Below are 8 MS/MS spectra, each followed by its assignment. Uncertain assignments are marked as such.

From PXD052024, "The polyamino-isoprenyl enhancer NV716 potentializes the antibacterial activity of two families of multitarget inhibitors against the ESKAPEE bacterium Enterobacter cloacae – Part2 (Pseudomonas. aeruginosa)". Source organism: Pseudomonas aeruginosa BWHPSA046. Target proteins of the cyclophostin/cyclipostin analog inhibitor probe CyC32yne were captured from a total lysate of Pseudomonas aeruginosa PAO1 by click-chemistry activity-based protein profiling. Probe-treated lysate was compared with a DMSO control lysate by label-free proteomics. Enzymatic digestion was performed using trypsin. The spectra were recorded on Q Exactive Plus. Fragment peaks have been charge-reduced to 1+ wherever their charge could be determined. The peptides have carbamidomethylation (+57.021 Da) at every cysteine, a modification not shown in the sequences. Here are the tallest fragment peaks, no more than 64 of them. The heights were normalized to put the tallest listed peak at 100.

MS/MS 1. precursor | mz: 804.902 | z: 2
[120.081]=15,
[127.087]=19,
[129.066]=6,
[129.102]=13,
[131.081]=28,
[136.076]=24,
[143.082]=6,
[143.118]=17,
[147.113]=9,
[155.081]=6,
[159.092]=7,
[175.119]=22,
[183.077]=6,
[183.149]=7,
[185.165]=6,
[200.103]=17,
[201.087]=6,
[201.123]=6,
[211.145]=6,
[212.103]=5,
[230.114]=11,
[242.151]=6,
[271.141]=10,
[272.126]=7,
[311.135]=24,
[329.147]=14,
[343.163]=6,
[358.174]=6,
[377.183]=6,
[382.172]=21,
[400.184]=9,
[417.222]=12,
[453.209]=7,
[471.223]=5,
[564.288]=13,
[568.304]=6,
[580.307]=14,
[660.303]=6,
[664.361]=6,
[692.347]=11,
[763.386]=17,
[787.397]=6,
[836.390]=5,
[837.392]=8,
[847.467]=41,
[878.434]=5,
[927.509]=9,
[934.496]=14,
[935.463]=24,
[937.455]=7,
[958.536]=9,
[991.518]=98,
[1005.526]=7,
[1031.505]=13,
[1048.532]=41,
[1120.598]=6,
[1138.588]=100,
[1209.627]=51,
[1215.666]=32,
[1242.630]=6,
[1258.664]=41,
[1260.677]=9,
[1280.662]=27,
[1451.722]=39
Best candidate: EAQAAFGSPAVYLER - very high
Mods: none | Molecular formula: C72H109N19O23 | Theoretical neutral mass: 1607.7944 Da | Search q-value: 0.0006 | Neutral mass: 1607.789 Da
Assigned peaks: {"1138.588": "y10", "991.518": "y9", "1209.627": "y11", "847.467": "y7", "1280.662": "y12", "311.135": "b3-H2O", "136.076": "imm(Y)", "175.119": "y1", "382.172": "b4-H2O", "200.103": "AQ internal", "120.081": "imm(F)", "934.496": "y8", "329.147": "b3", "580.307": "y4", "271.141": "AQA internal", "400.184": "b4", "453.209": "b5-H2O", "143.082": "AA internal", "201.087": "b2", "183.077": "b2-H2O", "471.223": "b5"}

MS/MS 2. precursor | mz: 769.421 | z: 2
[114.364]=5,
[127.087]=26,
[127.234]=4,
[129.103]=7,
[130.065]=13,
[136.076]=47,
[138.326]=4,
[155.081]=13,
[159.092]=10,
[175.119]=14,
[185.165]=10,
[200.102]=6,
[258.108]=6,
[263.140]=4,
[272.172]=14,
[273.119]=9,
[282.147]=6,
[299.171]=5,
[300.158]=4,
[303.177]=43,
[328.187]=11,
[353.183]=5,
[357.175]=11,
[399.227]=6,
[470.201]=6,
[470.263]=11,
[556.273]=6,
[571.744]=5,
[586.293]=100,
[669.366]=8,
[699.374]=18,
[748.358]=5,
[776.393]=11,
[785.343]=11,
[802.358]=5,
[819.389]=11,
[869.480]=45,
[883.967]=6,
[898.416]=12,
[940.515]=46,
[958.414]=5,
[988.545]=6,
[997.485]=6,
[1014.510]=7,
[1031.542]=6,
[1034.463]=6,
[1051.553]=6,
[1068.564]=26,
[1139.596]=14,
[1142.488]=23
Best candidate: VLDAAQAVAIPADQR - very high
Mods: none | Molecular formula: C66H112N20O22 | Theoretical neutral mass: 1536.8260 Da | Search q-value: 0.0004 | Neutral mass: 1536.827 Da
Assigned peaks: {"586.293": "y5", "940.515": "y9", "869.480": "y8", "303.177": "y2", "1068.564": "y10", "699.374": "y6", "175.119": "y1", "1139.596": "y11", "328.187": "b3", "470.263": "b5", "185.165": "a2", "669.366": "b7", "200.102": "AQ internal", "1051.553": "y10-NH3", "258.108": "DAA internal", "399.227": "b4", "299.171": "QAV internal"}

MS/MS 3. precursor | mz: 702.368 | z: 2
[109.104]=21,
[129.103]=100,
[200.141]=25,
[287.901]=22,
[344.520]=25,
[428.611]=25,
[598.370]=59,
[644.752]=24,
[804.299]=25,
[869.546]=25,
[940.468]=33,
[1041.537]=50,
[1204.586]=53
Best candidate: AKYTGTEQQHLK - high
Mods: none | Molecular formula: C61H98N18O20 | Theoretical neutral mass: 1402.7205 Da | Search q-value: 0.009 | Neutral mass: 1402.721 Da
Assigned peaks: {"129.103": "y1-H2O", "1204.586": "y10", "1041.537": "y9", "940.468": "y8", "200.141": "b2"}

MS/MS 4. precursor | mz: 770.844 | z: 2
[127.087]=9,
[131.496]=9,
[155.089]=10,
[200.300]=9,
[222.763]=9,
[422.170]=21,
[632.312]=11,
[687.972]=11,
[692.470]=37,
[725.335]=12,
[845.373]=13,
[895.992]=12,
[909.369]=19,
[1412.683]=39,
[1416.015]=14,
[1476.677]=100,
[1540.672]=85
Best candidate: M[Oxidation]RTEDM[Oxidation]LPICDK - low
Neutral mass: 1539.673 Da
Assigned peaks: {"1540.672": "prec", "422.170": "y3", "909.369": "b7", "632.312": "y5"}

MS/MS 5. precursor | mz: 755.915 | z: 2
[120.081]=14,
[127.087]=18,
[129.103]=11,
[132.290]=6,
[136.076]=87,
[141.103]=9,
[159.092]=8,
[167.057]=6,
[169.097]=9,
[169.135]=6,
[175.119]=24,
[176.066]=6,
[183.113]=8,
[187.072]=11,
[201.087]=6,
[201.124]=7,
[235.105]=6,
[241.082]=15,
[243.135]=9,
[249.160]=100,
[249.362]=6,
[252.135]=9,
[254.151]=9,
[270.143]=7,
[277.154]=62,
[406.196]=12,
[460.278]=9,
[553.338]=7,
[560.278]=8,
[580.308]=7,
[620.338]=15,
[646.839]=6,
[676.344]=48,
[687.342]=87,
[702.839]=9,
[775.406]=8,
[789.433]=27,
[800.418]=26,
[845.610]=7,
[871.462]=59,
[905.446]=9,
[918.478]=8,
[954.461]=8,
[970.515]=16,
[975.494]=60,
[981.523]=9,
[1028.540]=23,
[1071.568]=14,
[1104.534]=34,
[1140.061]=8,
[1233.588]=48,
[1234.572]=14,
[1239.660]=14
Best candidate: LSAPATVALPTAQDR - very high
Mods: none | Molecular formula: C65H111N19O22 | Theoretical neutral mass: 1509.8151 Da | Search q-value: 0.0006 | Neutral mass: 1509.815 Da
Assigned peaks: {"687.342": "y6", "871.462": "y8", "800.418": "y7", "175.119": "y1", "970.515": "y9", "620.338": "y12++", "1071.568": "y10", "1239.660": "y12", "252.135": "PAT-H2O internal", "254.151": "b3-H2O", "183.113": "b2-H2O", "201.124": "b2", "270.143": "PAT internal", "553.338": "PATVAL internal", "646.839": "y13-H2O++"}

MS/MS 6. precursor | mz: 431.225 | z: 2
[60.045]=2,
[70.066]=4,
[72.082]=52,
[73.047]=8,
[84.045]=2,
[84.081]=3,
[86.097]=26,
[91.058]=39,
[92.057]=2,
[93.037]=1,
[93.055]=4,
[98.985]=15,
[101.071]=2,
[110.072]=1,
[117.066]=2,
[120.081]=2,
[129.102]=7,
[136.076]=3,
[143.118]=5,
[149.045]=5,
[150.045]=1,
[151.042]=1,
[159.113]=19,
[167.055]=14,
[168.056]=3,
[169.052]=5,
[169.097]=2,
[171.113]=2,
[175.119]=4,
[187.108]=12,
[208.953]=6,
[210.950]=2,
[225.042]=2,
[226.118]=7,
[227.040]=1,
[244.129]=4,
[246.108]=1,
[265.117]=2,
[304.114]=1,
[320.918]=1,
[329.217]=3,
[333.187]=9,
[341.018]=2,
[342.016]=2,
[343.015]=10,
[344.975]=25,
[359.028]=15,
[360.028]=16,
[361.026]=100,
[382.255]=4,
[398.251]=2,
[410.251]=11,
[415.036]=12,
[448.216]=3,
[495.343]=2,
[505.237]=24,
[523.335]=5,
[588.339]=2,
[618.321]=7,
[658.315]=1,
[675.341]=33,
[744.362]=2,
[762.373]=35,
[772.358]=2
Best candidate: VSGLGDSAR - very high
Mods: none | Molecular formula: C34H60N12O14 | Theoretical neutral mass: 860.4352 Da | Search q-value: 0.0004 | Neutral mass: 860.435 Da
Assigned peaks: {"72.082": "imm(V)", "762.373": "y8", "675.341": "y7", "86.097": "imm(L/I)", "505.237": "y5", "159.113": "a2", "187.108": "b2", "333.187": "y3", "226.118": "b3-H2O", "618.321": "y6", "244.129": "b3", "175.119": "y1", "448.216": "y4", "60.045": "imm(S)", "169.097": "b2-H2O", "744.362": "y8-H2O", "658.315": "y7-NH3"}

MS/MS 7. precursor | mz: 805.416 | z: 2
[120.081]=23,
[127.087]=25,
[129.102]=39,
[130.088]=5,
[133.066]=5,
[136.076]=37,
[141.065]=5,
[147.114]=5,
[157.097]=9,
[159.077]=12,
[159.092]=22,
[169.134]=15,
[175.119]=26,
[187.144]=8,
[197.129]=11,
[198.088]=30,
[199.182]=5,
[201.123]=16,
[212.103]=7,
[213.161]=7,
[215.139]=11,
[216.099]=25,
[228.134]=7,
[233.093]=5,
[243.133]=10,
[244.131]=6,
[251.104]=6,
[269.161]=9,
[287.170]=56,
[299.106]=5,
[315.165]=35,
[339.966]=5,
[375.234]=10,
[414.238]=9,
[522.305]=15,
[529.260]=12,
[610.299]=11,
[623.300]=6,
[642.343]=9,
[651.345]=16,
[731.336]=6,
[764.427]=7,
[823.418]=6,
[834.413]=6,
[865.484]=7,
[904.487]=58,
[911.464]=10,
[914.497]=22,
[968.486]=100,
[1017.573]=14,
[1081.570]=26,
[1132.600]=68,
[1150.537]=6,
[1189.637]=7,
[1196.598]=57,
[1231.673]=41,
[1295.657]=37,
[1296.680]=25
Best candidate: ASGVVDIGM[Oxidation]LEFSIR - very high
Mods: oxidation on M9 | Molecular formula: C70H116N18O23S | Theoretical neutral mass: 1608.8181 Da | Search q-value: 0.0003 | Neutral mass: 1608.817 Da
Assigned peaks: {"968.486": "y8", "1132.600": "y10-CH4SO", "904.487": "y8-CH4SO", "1196.598": "y10", "287.170": "a4", "1231.673": "y11-CH4SO", "129.102": "GV-CO internal", "1295.657": "y11", "315.165": "b4", "198.088": "b3-H2O", "175.119": "y1", "1081.570": "y9", "216.099": "b3", "120.081": "imm(F)", "201.123": "SI internal", "651.345": "y5", "522.305": "y4", "1017.573": "y9-CH4SO", "529.260": "b6", "159.077": "b2", "215.139": "LE-CO internal", "243.133": "LE internal", "911.464": "y7", "375.234": "y3", "414.238": "b5", "157.097": "GV internal", "642.343": "b7", "764.427": "y6", "244.131": "SGV internal", "141.065": "b2-H2O"}

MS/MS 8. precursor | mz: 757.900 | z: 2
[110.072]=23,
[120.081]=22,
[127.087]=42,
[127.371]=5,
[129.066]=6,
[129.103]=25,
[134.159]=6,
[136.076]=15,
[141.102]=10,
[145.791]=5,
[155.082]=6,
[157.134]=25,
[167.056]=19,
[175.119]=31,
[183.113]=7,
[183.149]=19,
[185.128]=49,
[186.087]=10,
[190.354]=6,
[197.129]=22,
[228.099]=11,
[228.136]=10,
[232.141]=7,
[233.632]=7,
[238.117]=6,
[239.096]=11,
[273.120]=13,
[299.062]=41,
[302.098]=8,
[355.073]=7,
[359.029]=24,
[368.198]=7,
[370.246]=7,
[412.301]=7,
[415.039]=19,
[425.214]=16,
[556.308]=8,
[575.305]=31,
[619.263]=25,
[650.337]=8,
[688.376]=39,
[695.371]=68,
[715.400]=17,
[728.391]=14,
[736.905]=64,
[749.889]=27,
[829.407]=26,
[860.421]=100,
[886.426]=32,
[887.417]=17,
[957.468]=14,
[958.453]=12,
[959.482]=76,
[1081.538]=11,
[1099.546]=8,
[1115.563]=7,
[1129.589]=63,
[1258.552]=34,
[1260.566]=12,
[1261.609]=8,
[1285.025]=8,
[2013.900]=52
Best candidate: SAGGLGLVGDIGGTNAR - high
Mods: none | Molecular formula: C62H107N21O23 | Theoretical neutral mass: 1513.7849 Da | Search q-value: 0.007 | Neutral mass: 1513.785 Da
Assigned peaks: {"860.421": "y9", "959.482": "y10", "1129.589": "y12", "688.376": "y7", "175.119": "y1", "425.214": "b6-H2O", "273.120": "b4", "186.087": "AGG internal", "228.136": "GGL internal", "556.308": "b7", "368.198": "b5-H2O"}